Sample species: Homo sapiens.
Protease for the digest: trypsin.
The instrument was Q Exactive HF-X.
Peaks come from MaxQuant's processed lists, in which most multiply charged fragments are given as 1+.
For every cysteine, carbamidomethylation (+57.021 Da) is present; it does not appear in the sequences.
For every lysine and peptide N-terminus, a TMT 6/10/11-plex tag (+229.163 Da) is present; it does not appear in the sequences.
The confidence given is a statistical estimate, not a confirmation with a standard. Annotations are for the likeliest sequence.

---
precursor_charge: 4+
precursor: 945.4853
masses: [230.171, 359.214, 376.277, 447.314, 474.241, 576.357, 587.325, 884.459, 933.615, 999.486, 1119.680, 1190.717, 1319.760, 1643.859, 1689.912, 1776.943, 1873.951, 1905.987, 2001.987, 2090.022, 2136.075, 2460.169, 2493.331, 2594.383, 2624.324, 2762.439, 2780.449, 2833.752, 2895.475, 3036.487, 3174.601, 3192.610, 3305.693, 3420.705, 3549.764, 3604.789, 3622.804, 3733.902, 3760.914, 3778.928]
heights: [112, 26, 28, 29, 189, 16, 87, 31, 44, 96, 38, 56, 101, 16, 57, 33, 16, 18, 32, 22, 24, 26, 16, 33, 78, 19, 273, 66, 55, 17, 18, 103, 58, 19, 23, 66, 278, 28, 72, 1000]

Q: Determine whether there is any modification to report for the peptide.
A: Yes, list deamidation on N7.

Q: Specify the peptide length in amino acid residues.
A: A total of 27 residues.

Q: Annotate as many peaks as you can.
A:
230.171: tag ion
359.214: b1
376.277: y1
447.314: y2
474.241: b2
576.357: y3
587.325: b3
884.459: b6
933.615: y4
999.486: b7
1119.680: y6
1190.717: y7
1319.760: y8
1643.859: b11
1689.912: y12
1776.943: y13
1873.951: b13
1905.987: y14
2090.022: b15
2136.075: y16
2460.169: b19
2493.331: y17
2594.383: y18
2762.439: y20-18
2780.449: y20
2895.475: y21
3174.601: y24-18
3192.610: y24
3305.693: y25
3420.705: y26
3778.928: p

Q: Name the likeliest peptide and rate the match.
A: EDLPAEN[Deamidated]GETKTEESPASDEAGEKEAK
Posterior probability: 99%